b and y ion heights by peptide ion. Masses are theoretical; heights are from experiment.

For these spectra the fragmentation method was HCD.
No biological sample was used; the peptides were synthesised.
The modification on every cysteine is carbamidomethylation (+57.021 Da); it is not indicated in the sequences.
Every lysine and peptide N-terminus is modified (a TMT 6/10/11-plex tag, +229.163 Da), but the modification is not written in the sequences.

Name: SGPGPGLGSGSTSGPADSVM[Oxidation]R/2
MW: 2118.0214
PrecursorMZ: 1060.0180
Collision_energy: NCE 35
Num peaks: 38
175.119 49 y(1)
317.202 66 b(1)
322.154 4 y(2)
374.224 87 b(2)
421.223 2 y(3)
471.276 9 b(3)
508.255 77 y(4)
528.298 81 b(4)
623.282 6 y(5)
625.351 6 b(5)
682.372 45 b(6)
791.372 6 y(7)
795.456 72 b(7)
824.883 2 y(18) 2+
848.393 9 y(8)
852.478 30 b(8)
873.410 9 y(19) 2+
901.921 6 y(20) 2+
935.425 6 y(9)
939.510 30 b(9)
996.531 23 b(10)
1036.473 4 y(10)
1083.563 30 b(11)
1180.526 9 y(12)
1184.611 30 b(12)
1267.558 4 y(13)
1271.643 36 b(13)
1324.580 19 y(14)
1328.664 34 b(14)
1437.664 2 y(15)
1494.685 4 y(16)
1496.754 15 b(16)
1591.738 9 y(17)
1611.781 100 b(17)
1698.813 9 b(18)
1745.812 4 y(19)
1797.882 6 b(19)
1802.834 6 y(20)

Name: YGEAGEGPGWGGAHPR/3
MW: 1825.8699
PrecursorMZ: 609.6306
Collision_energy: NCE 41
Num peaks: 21
175.119 31 y(1)
272.172 47 y(2)
297.659 4 y(6) 2+
393.234 15 b(1)
409.231 13 y(3)
450.255 11 b(2)
467.736 4 y(9) 2+
480.268 5 y(4)
537.289 22 y(5)
579.298 64 b(3)
594.311 100 y(6)
650.335 33 b(4)
707.356 52 b(5)
780.390 28 y(7)
836.399 38 b(6)
837.411 64 y(8)
893.420 46 b(7)
934.464 15 y(9)
990.473 3 b(8)
991.486 8 y(10)
1047.495 12 b(9)

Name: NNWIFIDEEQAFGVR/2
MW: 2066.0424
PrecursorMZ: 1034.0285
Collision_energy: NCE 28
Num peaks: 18
175.119 59 y(1)
331.209 14 y(3)
344.213 45 b(1)
458.256 62 b(2)
478.277 16 y(4)
549.314 17 y(5)
644.335 70 b(3)
677.373 42 y(6)
757.419 97 b(4)
806.416 37 y(7)
904.488 49 b(5)
935.458 100 y(8)
1050.485 40 y(9)
1132.599 61 b(7)
1163.569 25 y(10)
1310.638 55 y(11)
1390.684 15 b(9)
1423.722 20 y(12)